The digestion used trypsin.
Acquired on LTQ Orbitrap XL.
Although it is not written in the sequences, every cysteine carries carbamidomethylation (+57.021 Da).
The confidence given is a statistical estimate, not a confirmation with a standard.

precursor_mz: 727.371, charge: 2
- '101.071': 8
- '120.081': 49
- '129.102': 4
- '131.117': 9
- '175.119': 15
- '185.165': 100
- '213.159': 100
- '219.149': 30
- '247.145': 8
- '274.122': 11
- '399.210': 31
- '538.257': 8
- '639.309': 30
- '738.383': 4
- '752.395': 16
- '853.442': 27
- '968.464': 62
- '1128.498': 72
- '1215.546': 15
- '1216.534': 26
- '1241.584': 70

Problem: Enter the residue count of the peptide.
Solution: The peptide has 12 residues.

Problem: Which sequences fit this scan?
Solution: LVLCDTLTYAER (very strong, 99%)

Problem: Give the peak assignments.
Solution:
ion	m/z
y1	175.119
y4	538.257
y5	639.309
y6	752.395
y7	853.442
y8	968.464
y9	1128.498
y10	1241.584
b2	213.159
a2	185.165
internal LC	274.122

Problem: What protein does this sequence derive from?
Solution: Probable cytosol aminopeptidase (pepA, Q88P73), residues 354 to 365.

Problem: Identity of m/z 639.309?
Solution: m/z 639.309 corresponds to y5, i.e. the last 5 residues (TYAER), charge 1+.

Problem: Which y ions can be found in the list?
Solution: y1, y4, y5, y6, y7, y8, y9 and y10.